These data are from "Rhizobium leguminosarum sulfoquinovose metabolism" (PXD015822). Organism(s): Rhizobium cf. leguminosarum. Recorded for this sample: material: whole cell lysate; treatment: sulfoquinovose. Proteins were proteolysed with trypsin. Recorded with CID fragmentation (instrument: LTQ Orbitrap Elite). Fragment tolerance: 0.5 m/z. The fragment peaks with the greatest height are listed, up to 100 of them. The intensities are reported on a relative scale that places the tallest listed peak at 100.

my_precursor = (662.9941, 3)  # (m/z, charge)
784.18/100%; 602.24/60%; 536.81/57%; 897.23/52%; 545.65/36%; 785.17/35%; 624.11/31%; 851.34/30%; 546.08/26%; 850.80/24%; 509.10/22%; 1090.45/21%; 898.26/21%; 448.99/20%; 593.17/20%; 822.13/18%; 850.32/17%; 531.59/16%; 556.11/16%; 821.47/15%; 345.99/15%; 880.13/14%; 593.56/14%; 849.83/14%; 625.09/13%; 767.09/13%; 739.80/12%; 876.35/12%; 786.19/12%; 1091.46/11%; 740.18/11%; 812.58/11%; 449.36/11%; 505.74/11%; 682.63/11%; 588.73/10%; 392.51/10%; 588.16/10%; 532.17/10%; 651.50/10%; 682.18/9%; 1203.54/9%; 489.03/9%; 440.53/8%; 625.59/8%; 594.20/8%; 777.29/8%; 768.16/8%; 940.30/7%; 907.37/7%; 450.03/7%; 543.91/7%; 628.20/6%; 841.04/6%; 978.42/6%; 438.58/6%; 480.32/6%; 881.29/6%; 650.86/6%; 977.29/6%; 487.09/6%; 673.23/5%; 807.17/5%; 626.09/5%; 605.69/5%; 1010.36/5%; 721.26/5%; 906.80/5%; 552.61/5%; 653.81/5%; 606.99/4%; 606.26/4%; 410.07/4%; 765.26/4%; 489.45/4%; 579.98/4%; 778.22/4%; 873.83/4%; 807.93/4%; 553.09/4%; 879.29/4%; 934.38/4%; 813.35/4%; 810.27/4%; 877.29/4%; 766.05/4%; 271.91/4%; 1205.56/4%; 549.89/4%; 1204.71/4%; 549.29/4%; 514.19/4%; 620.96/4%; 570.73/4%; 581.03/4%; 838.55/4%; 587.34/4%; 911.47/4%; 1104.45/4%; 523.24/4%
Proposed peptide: DLGPGHTVVTILC[Carbamidomethyl]DYGNR, 0.99
Modifications: carbamidomethylation on C13
Calculated mass: 1985.9629 Da
Mass error: -1.2 ppm
Matched intensity: 60%
Bonds covered: 11 of 17
Measured neutral mass: 1985.960 Da
Order not fixed by the main ion series: D1-G3, P4-V8
Fragment ions:
| m/z | ion |
|---|---|
| 345.99 | y3 |
| 392.51 | y6^2 |
| 438.58 | b9^2 |
| 489.03 | b10^2 |
| 505.74 | y8^2 |
| 509.10 | y4 |
| 536.81 | b11-H2O^2 |
| 545.65 | b11^2 |
| 556.11 | y9^2 |
| 593.17 | b12-H2O^2 |
| 602.24 | b12^2 |
| 605.69 | y10^2 |
| 624.11 | y5 |
| 625.09 | y5 iso1 |
| 682.63 | b13^2 |
| 739.80 | b14^2 |
| 777.29 | b8 |
| 778.22 | b8 iso1 |
| 784.18 | y6 |
| 785.17 | y6 iso1 |
| 821.47 | b15^2 |
| 850.32 | b16^2 |
| 851.34 | y15^2 |
| 876.35 | b9 |
| 877.29 | b9 iso1 |
| 880.13 | y16^2 or y7-NH3 |
| 897.23 | y7 |
| 898.26 | y7 iso1 |
| 906.80 | b17^2 |
| 977.29 | b10 |
| 1010.36 | y8 |
| 1090.45 | b11 |
| 1091.46 | b11 iso1 |
| 1203.54 | b12 |
| 1204.71 | b12 iso1 |